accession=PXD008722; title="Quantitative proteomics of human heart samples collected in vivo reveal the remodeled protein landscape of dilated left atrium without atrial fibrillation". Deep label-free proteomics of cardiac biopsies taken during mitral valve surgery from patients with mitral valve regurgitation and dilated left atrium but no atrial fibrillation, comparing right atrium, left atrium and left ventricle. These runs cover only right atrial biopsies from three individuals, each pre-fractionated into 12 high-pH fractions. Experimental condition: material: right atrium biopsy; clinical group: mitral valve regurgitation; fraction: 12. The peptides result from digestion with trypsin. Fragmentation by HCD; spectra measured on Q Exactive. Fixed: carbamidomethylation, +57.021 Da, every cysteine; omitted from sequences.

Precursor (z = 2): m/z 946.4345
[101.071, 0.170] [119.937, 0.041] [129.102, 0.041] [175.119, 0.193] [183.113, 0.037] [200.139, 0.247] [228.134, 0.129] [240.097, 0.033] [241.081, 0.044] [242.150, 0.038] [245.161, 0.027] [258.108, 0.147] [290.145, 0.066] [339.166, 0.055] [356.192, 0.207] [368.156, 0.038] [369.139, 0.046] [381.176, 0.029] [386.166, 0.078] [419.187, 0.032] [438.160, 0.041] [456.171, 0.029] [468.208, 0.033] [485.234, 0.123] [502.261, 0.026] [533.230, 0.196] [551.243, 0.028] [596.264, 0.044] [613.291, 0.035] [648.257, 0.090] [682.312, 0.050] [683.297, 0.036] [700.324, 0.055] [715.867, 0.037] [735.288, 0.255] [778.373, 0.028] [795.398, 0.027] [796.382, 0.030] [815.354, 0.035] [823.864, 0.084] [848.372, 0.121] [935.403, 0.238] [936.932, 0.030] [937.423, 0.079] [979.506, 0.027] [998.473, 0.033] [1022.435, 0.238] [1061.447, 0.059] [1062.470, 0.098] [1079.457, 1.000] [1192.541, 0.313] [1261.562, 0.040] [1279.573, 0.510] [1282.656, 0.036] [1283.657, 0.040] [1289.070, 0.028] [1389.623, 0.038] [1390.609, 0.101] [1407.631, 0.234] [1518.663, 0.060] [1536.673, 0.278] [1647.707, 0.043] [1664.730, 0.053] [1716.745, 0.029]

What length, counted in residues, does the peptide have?
Number of residues: 17.

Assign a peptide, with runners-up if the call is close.
1) NLQEQSLGSSLSDNEDR, 99%

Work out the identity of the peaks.
1079.457 -> y10, 1279.573 -> y12, 1192.541 -> y11, 1536.673 -> y14, 735.288 -> y6, 200.139 -> a2, 935.403 -> y8, 1022.435 -> y9, 1407.631 -> y13, 356.192 -> b3, 533.230 -> y4, 175.119 -> y1, 101.071 -> immonium Q, 258.108 -> int. QE, 228.134 -> b2, 485.234 -> b4, 848.372 -> y7, 1390.609 -> y13-NH3, 648.257 -> y5, 823.864 -> y15-H2O 2+, 937.423 -> precursor-H2O 2+, 386.166 -> int. QEQ, 290.145 -> y2, 1518.663 -> y14-H2O, 1061.447 -> y10-H2O, 700.324 -> b6, 339.166 -> b3-NH3, 1664.730 -> y15, 682.312 -> b6-H2O, 596.264 -> b5-NH3, 1647.707 -> y15-NH3, 1261.562 -> y12-H2O, 242.150 -> int. LQ, 1389.623 -> y13-H2O, 368.156 -> int. QEQ-H2O, 683.297 -> b6-NH3, 613.291 -> b5, 468.208 -> y8 2+, 240.097 -> int. QE-H2O, 419.187 -> y3, 796.382 -> b7-NH3, 795.398 -> b7-H2O

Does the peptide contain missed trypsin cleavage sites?
The peptide contains none.

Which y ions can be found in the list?
y1, y2, y3, y4, y5, y6, y7, y8, y9, y10, y11, y12, y13, y14 and y15.

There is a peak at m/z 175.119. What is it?
m/z 175.119 represents y1, namely the last residue (R), charge 1+.